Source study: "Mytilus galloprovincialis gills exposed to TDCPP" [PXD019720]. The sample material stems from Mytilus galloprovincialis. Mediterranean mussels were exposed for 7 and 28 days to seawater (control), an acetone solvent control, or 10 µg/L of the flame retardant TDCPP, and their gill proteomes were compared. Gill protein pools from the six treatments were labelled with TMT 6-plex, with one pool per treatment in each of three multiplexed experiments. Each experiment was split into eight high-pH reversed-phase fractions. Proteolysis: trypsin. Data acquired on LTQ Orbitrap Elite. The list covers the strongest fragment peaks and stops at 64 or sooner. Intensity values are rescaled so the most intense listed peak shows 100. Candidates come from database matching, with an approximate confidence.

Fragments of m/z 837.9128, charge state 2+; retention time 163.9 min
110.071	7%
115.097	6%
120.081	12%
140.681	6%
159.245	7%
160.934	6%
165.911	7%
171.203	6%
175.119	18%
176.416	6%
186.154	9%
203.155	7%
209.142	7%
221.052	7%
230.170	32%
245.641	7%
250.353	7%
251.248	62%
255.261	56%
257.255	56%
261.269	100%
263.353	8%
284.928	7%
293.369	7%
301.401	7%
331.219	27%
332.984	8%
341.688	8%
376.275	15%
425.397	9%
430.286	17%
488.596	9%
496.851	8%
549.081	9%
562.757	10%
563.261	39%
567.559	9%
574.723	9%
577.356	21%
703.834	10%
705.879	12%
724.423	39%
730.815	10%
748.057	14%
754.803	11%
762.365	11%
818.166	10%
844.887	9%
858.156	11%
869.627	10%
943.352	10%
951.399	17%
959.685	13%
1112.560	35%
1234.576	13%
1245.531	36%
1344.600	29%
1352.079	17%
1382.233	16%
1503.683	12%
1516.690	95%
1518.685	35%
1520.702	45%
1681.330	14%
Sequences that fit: {"(+229.16)-TVFFLC(+57.02)DMQER": "high"}
Modifications: a TMT 6/10/11-plex tag on the N-terminus and carbamidomethylation on C6
Chemical formula: C71[13C]4H116N17[15N]O21S2
Intensity explained: 27%
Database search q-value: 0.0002
Species: Mytilus galloprovincialis
Neutral mass: 1673.811 Da
Order not fixed by the main ion series: L5-D7, M8-E10
Assignments: 724.42 b4, 563.26 y4, 1245.53 y9, 1112.56 b7, 230.17 intact tag, 1344.60 y10, 331.22 b1, 577.36 b3, 175.12 y1, 430.29 b2, 951.40 y7, 120.08 imm F